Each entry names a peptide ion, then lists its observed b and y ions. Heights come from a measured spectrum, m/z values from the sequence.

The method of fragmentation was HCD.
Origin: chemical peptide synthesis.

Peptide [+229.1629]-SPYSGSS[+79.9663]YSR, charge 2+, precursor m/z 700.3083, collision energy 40
[175.119:60] <y1>
[262.151:10] <y2>
[317.202:100] <b1>
[425.214:16] <y3>
[577.318:17] <b3>
[664.350:18] <b4>
[721.372:30] <b5>
[808.404:5] <b6>

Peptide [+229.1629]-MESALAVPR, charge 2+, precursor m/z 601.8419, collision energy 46
[175.119:37] <y1>
[272.172:44] <y2>
[361.211:18] <b1>
[371.240:5] <y3>
[442.277:6] <y4>
[490.253:26] <b2>
[555.361:3] <y5>
[577.285:48] <b3>
[626.398:3] <y6>
[648.322:100] <b4>
[713.430:9] <y7>
[761.406:46] <b5>
[832.444:15] <b6>
[842.473:3] <y8>

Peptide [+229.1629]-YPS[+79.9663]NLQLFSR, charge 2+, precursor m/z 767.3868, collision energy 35
[175.119:22] <y1>
[262.151:6] <y2>
[393.234:100] <b1>
[409.219:7] <y3>
[522.303:7] <y4>
[650.362:5] <y5>
[763.446:3] <y6>
[877.489:9] <y7>
[884.412:1] <b5>
[1012.470:2] <b6>

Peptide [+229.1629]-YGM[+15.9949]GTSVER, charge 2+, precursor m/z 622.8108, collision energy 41
[175.119:100] <y1>
[304.162:5] <y2>
[393.234:19] <b1>
[403.230:7] <y3>
[450.255:14] <b2>
[490.262:22] <y4>
[591.310:89] <y5>
[597.290:3] <b3>
[648.331:30] <y6>
[654.312:4] <b4>
[755.360:3] <b5>
[842.392:6] <b6>
[852.388:2] <y8>

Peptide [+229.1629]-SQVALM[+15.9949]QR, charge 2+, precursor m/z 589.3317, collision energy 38
[175.119:70] <y1>
[303.178:22] <y2>
[317.202:32] <b1>
[445.261:43] <b2>
[544.329:60] <b3>
[615.366:100] <b4>
[634.334:5] <y5>
[728.450:73] <b5>
[733.403:3] <y6>
[861.461:4] <y7>
[875.486:8] <b6>

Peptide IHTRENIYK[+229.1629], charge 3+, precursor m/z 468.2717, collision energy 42
[251.150:30] <b2>
[376.196:8] <b6²⁺>
[376.276:100] <y1>
[539.339:85] <y2>
[576.832:44] <y7²⁺>
[637.342:8] <b5>
[645.362:14] <y8²⁺>
[652.423:10] <y3>
[751.385:17] <b6>
[766.466:6] <y4>
[895.509:8] <y5>

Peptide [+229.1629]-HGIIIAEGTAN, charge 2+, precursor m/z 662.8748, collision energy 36
[133.061:23] <y1>
[204.098:21] <y2>
[305.146:4] <y3>
[362.167:3] <y4>
[367.229:18] <b1>
[382.255:67] <b5²⁺>
[417.774:41] <b6²⁺>
[424.251:20] <b2>
[482.295:17] <b7²⁺>
[491.210:2] <y5>
[510.806:9] <b8²⁺>
[537.335:76] <b3>
[561.329:1] <b9²⁺>
[650.419:100] <b4>
[763.503:47] <b5>
[834.540:24] <b6>
[963.582:9] <b7>
[1020.604:5] <b8>

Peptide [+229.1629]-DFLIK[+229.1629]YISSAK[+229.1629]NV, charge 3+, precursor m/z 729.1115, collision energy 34
[345.197:75] <b1>
[492.266:25] <b2>
[538.349:100] <b5²⁺>
[589.387:25] <y3>
[605.350:50] <b3>
[619.881:75] <b6²⁺>
[676.423:100] <b7²⁺>
[718.434:25] <b4>
[719.939:50] <b8²⁺>
[734.450:50] <y9²⁺>
[747.456:25] <y5>
[834.488:100] <y6>
[921.069:50] <y12²⁺>
[947.572:25] <y7>
[1110.636:25] <y8>

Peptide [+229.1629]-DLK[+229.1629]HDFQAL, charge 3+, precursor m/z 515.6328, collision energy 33
[132.102:14] <y1>
[203.139:13] <y2>
[331.198:2] <y3>
[345.197:6] <b1>
[408.273:24] <b3²⁺>
[458.281:1] <b2>
[476.803:28] <b4²⁺>
[478.266:2] <y4>
[534.316:100] <b5²⁺>
[607.850:52] <b6²⁺>
[671.880:28] <b7²⁺>
[707.398:7] <b8²⁺>

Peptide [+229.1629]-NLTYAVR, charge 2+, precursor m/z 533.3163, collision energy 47
[175.119:100] <y1>
[274.187:8] <y2>
[344.213:49] <b1>
[345.224:12] <y3>
[457.297:49] <b2>
[508.288:10] <y4>
[558.345:68] <b3>
[609.336:10] <y5>
[721.408:36] <b4>
[722.420:19] <y6>
[792.445:16] <b5>

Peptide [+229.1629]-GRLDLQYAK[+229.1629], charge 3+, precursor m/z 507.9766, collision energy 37
[222.150:6] <b2²⁺>
[336.206:100] <b4²⁺>
[376.276:39] <y1>
[392.748:5] <b5²⁺>
[426.263:6] <y5²⁺>
[447.313:45] <y2>
[456.777:18] <b6²⁺>
[538.309:10] <b7²⁺>
[573.827:5] <b8²⁺>
[610.376:33] <y3>
[671.404:7] <b4>
[738.435:9] <y4>
[784.488:4] <b5>
[851.519:15] <y5>
[912.546:4] <b6>

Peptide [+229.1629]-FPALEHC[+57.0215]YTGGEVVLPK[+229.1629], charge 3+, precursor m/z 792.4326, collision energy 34
[237.168:1] <y2²⁺>
[376.276:11] <y1>
[377.239:12] <b1>
[462.761:21] <b6²⁺>
[473.328:100] <y2>
[542.776:36] <b7²⁺>
[545.328:4] <b3>
[586.413:30] <y3>
[624.308:14] <b8²⁺>
[658.413:7] <b4>
[674.831:10] <b9²⁺>
[685.481:23] <y4>
[703.342:9] <b10²⁺>
[731.853:13] <b11²⁺>
[784.549:12] <y5>
[787.455:30] <b5>
[794.921:3] <y12²⁺>
[796.374:58] <b12²⁺>
[845.908:31] <b13²⁺>
[895.443:13] <b14²⁺>
[913.592:4] <y6>
[924.514:11] <b6>
[951.985:4] <b15²⁺>
[970.613:5] <y7>
[1000.030:2] <y16²⁺>
[1000.511:2] <b16²⁺>
[1027.635:10] <y8>
[1084.545:2] <b7>
[1128.683:8] <y9>
[1291.746:4] <y10>
[1451.777:1] <y11>

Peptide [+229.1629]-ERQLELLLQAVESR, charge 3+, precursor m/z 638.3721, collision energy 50
[175.119:54] <y1>
[258.161:28] <b2²⁺>
[262.151:89] <y2>
[322.190:20] <b3²⁺>
[359.213:17] <b1>
[378.732:13] <b4²⁺>
[391.194:12] <y3>
[443.253:100] <b5²⁺>
[490.262:11] <y4>
[499.795:42] <b6²⁺>
[515.314:32] <b2>
[556.337:35] <b7²⁺>
[561.299:24] <y5>
[612.879:10] <b8²⁺>
[643.372:6] <b3>
[676.909:4] <b9²⁺>
[689.358:16] <y6>
[756.457:7] <b4>
[802.442:17] <y7>
[885.499:49] <b5>
[915.526:7] <y8>
[998.583:19] <b6>
[1028.610:4] <y9>
[1111.667:12] <b7>
[1157.652:3] <y10>
[1224.751:4] <b8>
[1270.737:2] <y11>